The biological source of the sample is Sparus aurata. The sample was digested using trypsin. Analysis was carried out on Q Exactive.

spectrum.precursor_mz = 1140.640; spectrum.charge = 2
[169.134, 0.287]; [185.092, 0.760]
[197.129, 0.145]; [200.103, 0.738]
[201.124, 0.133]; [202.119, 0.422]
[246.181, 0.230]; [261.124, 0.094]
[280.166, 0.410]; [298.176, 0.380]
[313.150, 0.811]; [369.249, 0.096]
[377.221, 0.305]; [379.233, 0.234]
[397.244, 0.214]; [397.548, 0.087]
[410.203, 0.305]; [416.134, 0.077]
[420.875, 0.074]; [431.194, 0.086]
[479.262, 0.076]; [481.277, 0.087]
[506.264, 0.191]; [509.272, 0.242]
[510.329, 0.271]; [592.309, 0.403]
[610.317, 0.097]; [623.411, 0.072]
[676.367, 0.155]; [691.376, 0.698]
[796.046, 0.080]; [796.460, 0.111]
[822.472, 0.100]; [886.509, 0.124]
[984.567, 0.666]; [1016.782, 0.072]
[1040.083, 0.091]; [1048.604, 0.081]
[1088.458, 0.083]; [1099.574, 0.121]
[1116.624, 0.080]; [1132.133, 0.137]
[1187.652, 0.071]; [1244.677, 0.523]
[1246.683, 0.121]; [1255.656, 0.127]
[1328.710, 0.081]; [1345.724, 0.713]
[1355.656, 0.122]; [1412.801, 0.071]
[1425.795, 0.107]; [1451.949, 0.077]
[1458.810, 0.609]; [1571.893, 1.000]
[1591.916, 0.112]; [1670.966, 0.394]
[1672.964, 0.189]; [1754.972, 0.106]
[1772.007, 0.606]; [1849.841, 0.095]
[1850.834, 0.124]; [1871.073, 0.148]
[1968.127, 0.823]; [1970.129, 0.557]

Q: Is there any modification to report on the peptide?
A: Yes - acetylation on the N-terminus.

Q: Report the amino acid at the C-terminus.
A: K (lysine).

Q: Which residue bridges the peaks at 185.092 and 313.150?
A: The gap comes to 128.058. The residue that fits is glutamine (Q), residue mass 128.059.

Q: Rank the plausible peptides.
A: [Acetyl]-AAQPVTVLITGANRGLGLEMVK 99%

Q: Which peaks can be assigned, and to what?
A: 246.181 is y2, 377.221 is y3, 506.264 is y4, 676.367 is y6, 1116.624 is y10, 1187.652 is y11, 1244.677 is y12, 1345.724 is y13, 1458.810 is y14, 1571.893 is y15, 1670.966 is y16, 1772.007 is y17, 886.509 is y17(2+), 1871.073 is y18, 1968.127 is y19, 984.567 is y19(2+), 1048.604 is y20(2+), 185.092 is b2, 313.150 is b3, 410.203 is b4, 509.272 is b5, 610.317 is b6, 822.472 is b8, 1754.972 is y17-NH3, 1040.083 is y20-NH3(2+), 592.309 is b6-H2O, 691.376 is b7-H2O, 481.277 is a5, 1132.133 is p-NH3(2+), 169.134 is internal PV-CO, 197.129 is internal PV, 200.103 is internal AQ, 201.124 is internal VT, 280.166 is internal PVT-H2O, 298.176 is internal PVT, 397.244 is internal PVTV, 431.194 is internal GLEM, 510.329 is internal PVTVL, 623.411 is internal PVTVLI

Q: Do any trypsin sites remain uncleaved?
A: 1; cleavage was missed after R14.

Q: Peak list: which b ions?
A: b2, b3, b4, b5, b6 and b8.

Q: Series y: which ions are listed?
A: y2, y3, y4, y6, y10, y11, y12, y13, y14, y15, y16, y17, y18, y19 and y20.